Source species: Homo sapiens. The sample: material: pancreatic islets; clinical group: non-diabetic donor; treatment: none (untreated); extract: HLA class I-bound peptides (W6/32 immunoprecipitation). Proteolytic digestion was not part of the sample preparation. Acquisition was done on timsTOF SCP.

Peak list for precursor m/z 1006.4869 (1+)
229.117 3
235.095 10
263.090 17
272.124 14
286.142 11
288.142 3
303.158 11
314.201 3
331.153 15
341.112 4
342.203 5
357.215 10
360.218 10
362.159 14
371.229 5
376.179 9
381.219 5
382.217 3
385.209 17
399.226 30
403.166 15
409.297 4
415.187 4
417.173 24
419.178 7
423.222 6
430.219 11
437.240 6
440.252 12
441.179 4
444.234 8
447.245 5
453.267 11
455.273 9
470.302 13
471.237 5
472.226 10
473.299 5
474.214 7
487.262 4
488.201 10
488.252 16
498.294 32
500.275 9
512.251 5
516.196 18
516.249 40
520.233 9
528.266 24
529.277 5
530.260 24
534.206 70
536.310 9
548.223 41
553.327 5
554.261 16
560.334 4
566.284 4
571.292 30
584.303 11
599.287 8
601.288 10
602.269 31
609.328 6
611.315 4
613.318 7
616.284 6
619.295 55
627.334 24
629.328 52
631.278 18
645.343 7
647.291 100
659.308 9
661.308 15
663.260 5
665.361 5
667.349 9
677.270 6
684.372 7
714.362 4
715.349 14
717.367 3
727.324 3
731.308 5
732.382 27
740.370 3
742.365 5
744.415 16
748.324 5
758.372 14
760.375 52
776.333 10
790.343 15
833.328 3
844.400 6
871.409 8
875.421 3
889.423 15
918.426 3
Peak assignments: [(360.218, "y3"), (473.299, "y4"), (645.343, "y6"), (744.415, "y7"), (263.090, "b2"), (362.159, "b3"), (419.178, "b4"), (534.206, "b5"), (647.291, "b6"), (760.375, "b7"), (889.423, "b8"), (229.117, "y2-H2O"), (342.203, "y3-H2O"), (627.334, "y6-H2O"), (516.196, "b5-H2O"), (742.365, "b7-H2O"), (871.409, "b8-H2O"), (235.095, "a2"), (619.295, "a6"), (732.382, "a7"), (272.124, "internal VGD"), (286.142, "internal GDL"), (288.142, "internal MVG"), (385.209, "internal VGDL"), (399.226, "internal GDLL"), (403.166, "internal MVGD")]
Suggested sequence: MMVGDLLEV
Confidence: highly likely, 90%
Theoretical neutral mass: 1005.4875 Da; Error: -7.8 ppm; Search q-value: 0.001; Protein: Lysine-specific demethylase 5A (KDM5A, P29375); Position in protein: 1449-1457; Observed mass: 1005.480 Da